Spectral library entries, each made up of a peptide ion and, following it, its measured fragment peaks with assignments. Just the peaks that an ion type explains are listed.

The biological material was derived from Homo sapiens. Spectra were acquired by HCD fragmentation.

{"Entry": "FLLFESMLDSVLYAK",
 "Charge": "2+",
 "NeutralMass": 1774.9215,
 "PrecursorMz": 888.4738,
 "Mz": [120.081,129.103,130.087,136.076,147.113,199.181,218.151,227.176,233.165,249.124,261.160,277.119,364.151,374.245,381.214,390.204,447.193,494.298,521.313,650.361,680.401,795.430,908.510,1039.547,1126.586,1237.627,1255.622,1402.692,1403.696,1515.787,1516.788],
 "i": [439,131,27,80,75,50,129,49,814,23,999,102,57,281,198,100,23,157,49,45,103,188,231,254,354,24,306,346,372,131,158],
 "ion": ["Imm-F","y1-H2O","y1-NH3","Imm-Y","y1","internal-LL-CO","y2","internal-LL","a2","internal-FE-CO","b2","internal-FE","internal-FES","b3","y3","internal-LFE","internal-SMLD","y4","b4","b5","y6","y7","y8","y9","y10","y11-H2O","y11","y12","y12+i","y13","y13+i"]}
How sure: 99%